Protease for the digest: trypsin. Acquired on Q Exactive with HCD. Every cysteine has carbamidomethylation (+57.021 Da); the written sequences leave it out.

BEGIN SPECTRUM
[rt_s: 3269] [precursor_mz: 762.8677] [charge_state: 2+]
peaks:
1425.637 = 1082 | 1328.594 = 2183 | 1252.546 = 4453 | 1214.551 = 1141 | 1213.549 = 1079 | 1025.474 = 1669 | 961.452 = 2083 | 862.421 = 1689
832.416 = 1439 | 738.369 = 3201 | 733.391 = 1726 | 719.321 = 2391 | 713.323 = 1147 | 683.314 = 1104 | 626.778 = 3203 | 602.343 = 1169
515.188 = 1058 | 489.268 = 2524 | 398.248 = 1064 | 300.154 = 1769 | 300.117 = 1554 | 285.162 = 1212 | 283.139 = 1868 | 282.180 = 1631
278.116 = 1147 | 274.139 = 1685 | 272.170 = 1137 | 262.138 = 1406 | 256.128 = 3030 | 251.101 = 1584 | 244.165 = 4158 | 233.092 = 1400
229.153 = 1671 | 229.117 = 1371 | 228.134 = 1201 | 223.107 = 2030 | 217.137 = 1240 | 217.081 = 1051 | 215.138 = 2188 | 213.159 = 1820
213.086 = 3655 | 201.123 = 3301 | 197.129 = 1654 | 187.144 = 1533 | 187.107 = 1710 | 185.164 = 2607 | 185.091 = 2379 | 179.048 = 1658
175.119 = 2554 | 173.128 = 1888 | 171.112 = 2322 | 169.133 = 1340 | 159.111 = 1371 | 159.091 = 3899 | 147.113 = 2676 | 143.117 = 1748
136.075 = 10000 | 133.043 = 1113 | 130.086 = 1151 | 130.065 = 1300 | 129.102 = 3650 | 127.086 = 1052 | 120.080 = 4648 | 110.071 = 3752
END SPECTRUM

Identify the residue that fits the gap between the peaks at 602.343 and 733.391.
It works out to 131.048, which fits methionine (M) (residue mass 131.040).

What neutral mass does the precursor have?
The neutral mass is 1523.721 Da, from (m/z − 1.00728) × 2.

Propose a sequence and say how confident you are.
VPDSTYEMIGGLDK - 0.99

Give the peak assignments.
136.08  immonium Y
129.10  y1-H2O
147.11  y1
489.27  y5
1328.59  y12
733.39  y7
862.42  y8
1025.47  y9
197.13  b2
300.12  PDS internal
262.14  y2
169.13  a2
228.13  IGG internal
602.34  y6
130.09  y1-NH3
713.32  y13++
1214.55  y11 iso1
1425.64  y13
1213.55  y11

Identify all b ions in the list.
b2.